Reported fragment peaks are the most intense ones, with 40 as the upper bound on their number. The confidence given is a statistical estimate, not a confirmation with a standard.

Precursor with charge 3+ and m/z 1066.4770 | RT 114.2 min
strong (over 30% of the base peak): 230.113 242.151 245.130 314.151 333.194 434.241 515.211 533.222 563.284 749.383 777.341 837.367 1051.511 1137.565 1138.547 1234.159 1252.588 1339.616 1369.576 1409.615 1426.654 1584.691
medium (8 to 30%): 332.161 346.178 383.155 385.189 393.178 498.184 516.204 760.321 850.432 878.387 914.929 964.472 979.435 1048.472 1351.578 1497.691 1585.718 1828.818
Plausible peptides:
* QTSTDPFTTSSTDPFSASSNSSNTSVETWK (99%)
Calculated monoisotopic mass: 3196.3956 Da
Share of listed intensity explained: 84%
Bonds covered: 19 of 29
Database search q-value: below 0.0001
Neutral mass: 3196.409 Da
Order taken from the database: Q1-T2, S3-D5, P6-F7, S10-D13, P14-F15, S25-V26, W29-K30
Fragment ions:
- y10, 1138.547
- y4, 563.284
- y3, 434.241
- y11, 1252.588
- y13, 1426.654
- b13, 1369.576
- PFS-H2O internal, 314.151
- y2, 333.194
- b5-H2O, 515.211
- y12, 1339.616
- b5, 533.222
- y9, 1051.511
- y15, 1584.691
- PF internal, 245.130
- y13-NH3, 1409.615
- y6, 749.383
- b7, 777.341
- b2, 230.113
- y7, 850.432
- y14, 1497.691
- PFS internal, 332.161
- b13-H2O, 1351.578
- y17, 1828.818
- b7-NH3, 760.321
- b5-NH3, 516.204
- b8, 878.387
- y8, 964.472
- y17^2, 914.929
- FSAS internal, 393.178
- b10-H2O, 1048.472
- b9, 979.435
- PFT internal, 346.178

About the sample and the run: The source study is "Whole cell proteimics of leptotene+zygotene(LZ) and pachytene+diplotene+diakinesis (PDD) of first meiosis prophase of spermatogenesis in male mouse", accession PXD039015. The sample under study is from Mus musculus. FACS-sorted germ cells lysed in 5% SDS, reduced, alkylated, trypsin digested on S-Trap, StageTip desalted; nanoLC C18 120-min gradient, Q Exactive Plus data-dependent HCD top15, label-free quantification. The proteins underwent trypsin digestion. The measurements used Q Exactive Plus as the mass spectrometer and HCD for fragmentation.